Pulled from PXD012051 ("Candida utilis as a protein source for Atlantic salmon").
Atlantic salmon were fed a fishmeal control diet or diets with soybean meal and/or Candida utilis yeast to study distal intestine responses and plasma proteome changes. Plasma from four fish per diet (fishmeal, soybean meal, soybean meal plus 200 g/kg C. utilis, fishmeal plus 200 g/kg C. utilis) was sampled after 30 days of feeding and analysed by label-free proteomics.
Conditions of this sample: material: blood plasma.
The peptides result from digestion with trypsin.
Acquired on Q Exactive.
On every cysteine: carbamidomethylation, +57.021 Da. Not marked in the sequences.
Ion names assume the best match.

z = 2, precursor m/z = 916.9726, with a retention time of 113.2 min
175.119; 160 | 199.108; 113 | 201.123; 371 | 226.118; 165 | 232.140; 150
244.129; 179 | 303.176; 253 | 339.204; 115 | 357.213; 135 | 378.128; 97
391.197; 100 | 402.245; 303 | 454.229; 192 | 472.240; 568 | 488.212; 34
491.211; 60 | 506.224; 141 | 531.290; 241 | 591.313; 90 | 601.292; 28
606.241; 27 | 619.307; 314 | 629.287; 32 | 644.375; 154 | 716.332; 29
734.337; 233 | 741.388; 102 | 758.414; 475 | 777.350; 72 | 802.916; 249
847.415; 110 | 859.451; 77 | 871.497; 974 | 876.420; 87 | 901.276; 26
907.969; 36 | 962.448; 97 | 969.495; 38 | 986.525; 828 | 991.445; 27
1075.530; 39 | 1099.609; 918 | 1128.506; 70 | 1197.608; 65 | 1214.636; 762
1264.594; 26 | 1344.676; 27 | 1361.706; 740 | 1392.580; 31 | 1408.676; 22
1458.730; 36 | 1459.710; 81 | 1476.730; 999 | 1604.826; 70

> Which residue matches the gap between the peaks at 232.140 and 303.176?
The separation is 71.036, consistent with alanine (A) at residue mass 71.037.

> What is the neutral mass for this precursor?
The neutral mass is 1831.931 Da, from (m/z − 1.00728) × 2.

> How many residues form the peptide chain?
Length: 16 residues.

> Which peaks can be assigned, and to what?
y1 +R at 175.119, y2 +G at 232.140, y3 +A at 303.176, y4 +V at 402.245, y5 +E at 531.290, y6 +L at 644.375, y7 +N at 758.414, y8 +I at 871.497, y9 +D at 986.525, y10 +L at 1099.609, y11 +D at 1214.636, y12 +F at 1361.706, y13 +D at 1476.730, y14 +K at 1604.826, y14(2+) at 802.916, y15(2+) +L at 859.451, b3 +DLK at 357.213, b4 +D at 472.240, b5 +F at 619.307, b6 +D at 734.337, b7 +L at 847.415, b8 +D at 962.448, b9 +I at 1075.530, y7-NH3 at 741.388, y9-NH3 at 969.495, y11-NH3 at 1197.608, y12-NH3 at 1344.676, y13-H2O at 1458.730, y13-NH3 at 1459.710, b3-H2O at 339.204, b4-H2O at 454.229, b5-H2O at 601.292, a2 at 201.123, a5 at 591.313, p-H2O(2+) at 907.969, int KD at 244.129, int DFD at 378.128, int KDF at 391.197, int DFDL at 491.211, int KDFD at 506.224

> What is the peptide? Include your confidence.
DLKDFDLDINLEVAGR
Probability: 99%

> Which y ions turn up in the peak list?
y1, y2, y3, y4, y5, y6, y7, y8, y9, y10, y11, y12, y13, y14 and y15.

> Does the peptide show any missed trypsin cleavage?
The sequence shows 1: after K3.

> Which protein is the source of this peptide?
Complement C3 (LOC106595495, A0A1S3QRL5), residues 1287 to 1302; number of other genes with the same peptide: 2.